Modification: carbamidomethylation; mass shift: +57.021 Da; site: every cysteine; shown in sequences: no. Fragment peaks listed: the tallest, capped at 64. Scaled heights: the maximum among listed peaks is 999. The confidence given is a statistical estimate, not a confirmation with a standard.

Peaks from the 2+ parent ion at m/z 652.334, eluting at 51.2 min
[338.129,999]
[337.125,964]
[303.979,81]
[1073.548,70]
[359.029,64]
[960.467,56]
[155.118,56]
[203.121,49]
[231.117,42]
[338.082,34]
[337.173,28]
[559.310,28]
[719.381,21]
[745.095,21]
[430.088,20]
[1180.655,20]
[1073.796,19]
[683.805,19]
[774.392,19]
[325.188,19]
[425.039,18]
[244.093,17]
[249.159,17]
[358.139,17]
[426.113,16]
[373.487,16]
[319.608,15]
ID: VMLGETNPIDSK
Match confidence: fairly high
Intensity explained: 10% | Bond coverage: 4 of 11 | Source protein: NME/NM23 nucleoside diphosphate kinase 2a isoform X1 (nme2a, A0A8M9QIK4) | Protein positions: 115-126 | Protein's organism: Danio rerio | Observed mass: 1302.653 Da | Order not shown by the fragments: V1-M2, G4-E5, T6-N7, P8-K12
Peak annotations:
[338.129,999] (unassigned)
[337.125,964] (unassigned)
[303.979,81] (unassigned)
[1073.548,70] (y10)
[359.029,64] (unassigned)
[960.467,56] (y9)
[155.118,56] (unassigned)
[203.121,49] (a2)
[231.117,42] (b2)
[338.082,34] (unassigned)
[337.173,28] (unassigned)
[559.310,28] (y5)
[719.381,21] (unassigned)
[745.095,21] (unassigned)
[430.088,20] (unassigned)
[1180.655,20] (unassigned)
[1073.796,19] (unassigned)
[683.805,19] (unassigned)
[774.392,19] (y7)
[325.188,19] (unassigned)
[425.039,18] (unassigned)
[244.093,17] (unassigned)
[249.159,17] (unassigned)
[358.139,17] (unassigned)
[426.113,16] (unassigned)
[373.487,16] (unassigned)
[319.608,15] (unassigned)

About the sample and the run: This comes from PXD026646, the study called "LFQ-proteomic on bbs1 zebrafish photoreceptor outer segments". The biological material was derived from Danio rerio. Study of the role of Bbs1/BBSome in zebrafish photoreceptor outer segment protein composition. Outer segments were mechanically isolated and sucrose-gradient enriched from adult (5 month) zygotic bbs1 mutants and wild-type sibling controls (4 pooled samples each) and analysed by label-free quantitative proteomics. Recorded for this sample: material: photoreceptor outer segments (retina); genotype: bbs1 knockout; time: adult, 5 months; extract: sucrose gradient enriched outer segments. Proteins were cut into peptides with trypsin. Instrument: Q Exactive HF; fragmentation: HCD.